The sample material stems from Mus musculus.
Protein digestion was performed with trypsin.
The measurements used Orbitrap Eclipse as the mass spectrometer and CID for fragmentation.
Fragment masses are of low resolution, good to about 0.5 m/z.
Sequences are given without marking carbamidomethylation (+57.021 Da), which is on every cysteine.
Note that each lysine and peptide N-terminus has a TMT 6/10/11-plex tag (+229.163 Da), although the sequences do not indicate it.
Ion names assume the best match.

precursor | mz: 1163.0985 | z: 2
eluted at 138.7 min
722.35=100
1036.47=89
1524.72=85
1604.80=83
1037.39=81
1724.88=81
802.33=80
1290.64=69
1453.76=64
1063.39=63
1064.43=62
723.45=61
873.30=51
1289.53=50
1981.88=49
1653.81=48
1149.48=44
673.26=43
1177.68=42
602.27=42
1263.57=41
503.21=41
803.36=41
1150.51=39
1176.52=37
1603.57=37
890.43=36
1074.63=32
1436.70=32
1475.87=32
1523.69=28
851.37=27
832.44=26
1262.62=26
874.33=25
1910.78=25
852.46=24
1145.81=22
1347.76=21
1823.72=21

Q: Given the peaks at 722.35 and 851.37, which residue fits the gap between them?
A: It works out to 129.02, which fits glutamate (E) (residue mass 129.04).

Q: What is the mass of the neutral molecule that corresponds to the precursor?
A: By the relation M = (m/z − 1.00728) × 2, M is 2324.182 Da.

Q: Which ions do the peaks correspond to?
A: 503.21: b3, 602.27: b4, 673.26: b5, 722.35: y6, 723.45: y6 13C, 802.33: b6, 803.36: b6 13C, 851.37: y7, 873.30: b7, 874.33: b7 13C, 1036.47: y9, 1063.39: b8, 1149.48: y10, 1150.51: y10 13C, 1176.52: b9, 1262.62: y11, 1289.53: b10, 1523.69: y13

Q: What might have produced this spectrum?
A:
1. DASVAEAW(kyn)LLGQEPYLSSR	highly likely

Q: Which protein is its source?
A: Spectrin beta chain, non-erythrocytic 1 (Sptbn1, Q62261), residues 2025 to 2043.

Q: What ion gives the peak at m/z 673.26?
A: That peak, m/z 673.26, is b5: the first 5 residues (DASVA), charge 1+.